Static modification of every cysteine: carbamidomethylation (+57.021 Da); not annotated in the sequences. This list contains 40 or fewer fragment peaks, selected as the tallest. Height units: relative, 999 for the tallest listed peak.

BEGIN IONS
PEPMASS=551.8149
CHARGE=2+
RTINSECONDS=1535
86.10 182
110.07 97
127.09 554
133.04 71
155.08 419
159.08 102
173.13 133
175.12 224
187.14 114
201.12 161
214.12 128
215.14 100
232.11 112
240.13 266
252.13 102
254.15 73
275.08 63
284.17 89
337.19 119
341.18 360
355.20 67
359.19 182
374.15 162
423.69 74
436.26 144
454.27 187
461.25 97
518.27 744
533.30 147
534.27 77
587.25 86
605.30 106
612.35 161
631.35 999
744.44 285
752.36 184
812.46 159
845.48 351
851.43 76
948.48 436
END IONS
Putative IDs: {"GTVTIIGTQGR": "firm"}
Modified residues: none | Formula: C46H83N15O16 | Theoretical neutral mass: 1101.6142 Da | Precursor mass error: +0.9 ppm | Explained intensity: 55% | Backbone bonds with an ion: 7 of 10 | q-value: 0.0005 | Species: Psylliodes chrysocephalus | Observed mass: 1101.615 Da | Peptide ends: one end was not made by the enzyme | Residues the ladder does not order: G1-T2, T8-G10
Fragment assignments:
immonium L/I 86.10
b2 159.08
internal TV-CO 173.13
y1 175.12
internal TI-CO 187.14
internal TV 201.12
internal TI 215.14
b3-H2O 240.13
b4-H2O 341.18
b4 359.19
b5-H2O 454.27
y4 461.25
y5 518.27
y6 631.35
y7 744.44
y8 845.48

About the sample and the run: The sample was obtained from Psylliodes chrysocephalus. Recorded for this sample: material: whole body, adult females (pool of 4). The digesting enzyme was trypsin. Mass spectrometer Q Exactive, fragmentation HCD.